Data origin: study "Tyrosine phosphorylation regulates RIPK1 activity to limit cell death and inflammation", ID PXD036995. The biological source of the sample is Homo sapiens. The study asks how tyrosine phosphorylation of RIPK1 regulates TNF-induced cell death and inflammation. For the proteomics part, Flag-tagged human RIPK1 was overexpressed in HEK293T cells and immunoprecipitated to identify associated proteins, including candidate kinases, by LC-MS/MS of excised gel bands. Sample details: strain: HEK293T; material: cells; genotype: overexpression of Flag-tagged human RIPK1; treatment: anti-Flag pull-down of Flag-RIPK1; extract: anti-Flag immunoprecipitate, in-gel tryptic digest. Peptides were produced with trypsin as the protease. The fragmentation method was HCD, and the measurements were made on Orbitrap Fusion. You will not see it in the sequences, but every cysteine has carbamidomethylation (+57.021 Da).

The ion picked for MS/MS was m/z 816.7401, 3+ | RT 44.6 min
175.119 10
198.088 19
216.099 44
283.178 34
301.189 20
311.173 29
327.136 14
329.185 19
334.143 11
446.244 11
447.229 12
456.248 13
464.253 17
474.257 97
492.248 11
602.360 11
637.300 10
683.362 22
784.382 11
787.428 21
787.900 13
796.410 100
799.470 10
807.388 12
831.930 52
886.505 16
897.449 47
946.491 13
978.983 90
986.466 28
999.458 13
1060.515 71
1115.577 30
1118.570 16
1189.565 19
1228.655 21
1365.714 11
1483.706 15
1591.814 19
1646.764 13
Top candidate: GGTLYYMAPEHLNDVNAKPTEK
Confidence: 0.99
Modifications: none; Formula: C108H166N28O35S; Calculated mass: 2447.1791 Da; Error: +7.9 ppm; Share of listed intensity explained: 78%; Cleavages seen: 13 of 21; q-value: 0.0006; Protein match: Receptor-interacting serine/threonine-protein kinase 1 (RIPK1, Q13546); Protein positions: 187-208; Organism: Homo sapiens
Ion assignments: 474.257 = y4, 602.360 = y5, 787.428 = y7, 886.505 = y8, 1115.577 = y10, 1228.655 = y11, 1365.714 = y12, 683.362 = y12^2, 1591.814 = y14, 796.410 = y14^2, 831.930 = y15^2, 897.449 = y16^2, 978.983 = y17^2, 1060.515 = y18^2, 216.099 = b3, 329.185 = b4, 492.248 = b5, 456.248 = y4-H2O, 787.900 = y14-NH3^2, 198.088 = b3-H2O, 311.173 = b4-H2O, 637.300 = b6-H2O, 301.189 = a4, 464.253 = a5, 327.136 = int YY